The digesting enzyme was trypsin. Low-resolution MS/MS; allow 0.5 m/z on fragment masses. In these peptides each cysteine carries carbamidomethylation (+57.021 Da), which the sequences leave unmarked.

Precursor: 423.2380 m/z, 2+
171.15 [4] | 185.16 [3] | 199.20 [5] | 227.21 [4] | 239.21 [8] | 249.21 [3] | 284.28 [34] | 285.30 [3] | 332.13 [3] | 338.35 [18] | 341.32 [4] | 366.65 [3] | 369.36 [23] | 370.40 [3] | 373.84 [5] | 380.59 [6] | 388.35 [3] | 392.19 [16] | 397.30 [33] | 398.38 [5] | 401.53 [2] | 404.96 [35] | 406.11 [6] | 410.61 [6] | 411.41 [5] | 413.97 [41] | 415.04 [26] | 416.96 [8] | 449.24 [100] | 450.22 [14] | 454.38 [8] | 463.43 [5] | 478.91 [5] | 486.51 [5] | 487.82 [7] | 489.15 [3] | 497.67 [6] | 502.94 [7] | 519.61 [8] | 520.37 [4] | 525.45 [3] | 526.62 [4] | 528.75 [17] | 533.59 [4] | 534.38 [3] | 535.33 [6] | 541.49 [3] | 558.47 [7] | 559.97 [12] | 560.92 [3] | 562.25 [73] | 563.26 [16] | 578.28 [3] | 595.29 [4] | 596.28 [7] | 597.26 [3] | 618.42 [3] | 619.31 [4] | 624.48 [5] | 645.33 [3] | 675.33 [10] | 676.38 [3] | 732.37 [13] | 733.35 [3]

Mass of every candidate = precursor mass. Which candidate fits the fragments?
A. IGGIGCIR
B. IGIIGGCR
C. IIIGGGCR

B, sequence IGIIGGCR.

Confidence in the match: almost certain
What each peak is:
mz,ion
392.19,y3
449.24,y4
562.25,y5
675.33,y6
338.35,y6(2+)
732.37,y7
171.15,b2
284.28,b3
397.30,b4
454.38,b5
413.97,prec-H2O(2+)
398.38,b4 13C
450.22,y4 13C
563.26,y5 13C
676.38,y6 13C
733.35,y7 13C